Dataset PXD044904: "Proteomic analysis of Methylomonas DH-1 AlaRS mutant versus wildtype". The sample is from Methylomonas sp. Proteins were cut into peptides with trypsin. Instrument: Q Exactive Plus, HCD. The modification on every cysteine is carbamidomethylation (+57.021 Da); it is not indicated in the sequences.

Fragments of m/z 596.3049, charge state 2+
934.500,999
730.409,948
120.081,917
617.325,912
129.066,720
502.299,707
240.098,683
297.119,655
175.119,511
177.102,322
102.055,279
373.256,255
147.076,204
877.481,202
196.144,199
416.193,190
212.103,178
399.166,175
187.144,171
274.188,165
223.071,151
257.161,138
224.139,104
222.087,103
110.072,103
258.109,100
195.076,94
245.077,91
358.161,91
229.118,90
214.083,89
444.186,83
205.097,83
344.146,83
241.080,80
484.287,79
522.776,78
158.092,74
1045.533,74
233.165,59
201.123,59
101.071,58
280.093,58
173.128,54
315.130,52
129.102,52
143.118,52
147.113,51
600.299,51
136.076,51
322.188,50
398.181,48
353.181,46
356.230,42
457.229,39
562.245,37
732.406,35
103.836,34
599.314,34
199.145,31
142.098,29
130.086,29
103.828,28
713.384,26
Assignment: EQGFLDEVVR - 99%
Mods: none
Calculated monoisotopic mass: 1190.5932 Da
Precursor error: +1.8 ppm
Share of listed intensity explained: 74%
Backbone bonds with an ion: 8 of 9
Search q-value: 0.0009
Explained peaks: [(175.119, "y1"), (274.188, "y2"), (373.256, "y3"), (502.299, "y4"), (617.325, "y5"), (730.409, "y6"), (877.481, "y7"), (934.500, "y8"), (258.109, "b2"), (315.130, "b3"), (158.092, "y1-NH3"), (257.161, "y2-NH3"), (356.230, "y3-NH3"), (484.287, "y4-H2O"), (599.314, "y5-H2O"), (600.299, "y5-NH3"), (713.384, "y6-NH3"), (1045.533, "y9-NH3"), (522.776, "y9-H2O++"), (240.098, "b2-H2O"), (241.080, "b2-NH3"), (297.119, "b3-H2O"), (444.186, "b4-H2O"), (102.055, "a1"), (177.102, "int GF-CO"), (199.145, "int VV"), (201.123, "int LD-CO"), (205.097, "int GF"), (229.118, "int LD"), (245.077, "int DE"), (344.146, "int DEV"), (358.161, "int LDE"), (457.229, "int LDEV"), (101.071, "imm. Q"), (120.081, "imm. F")]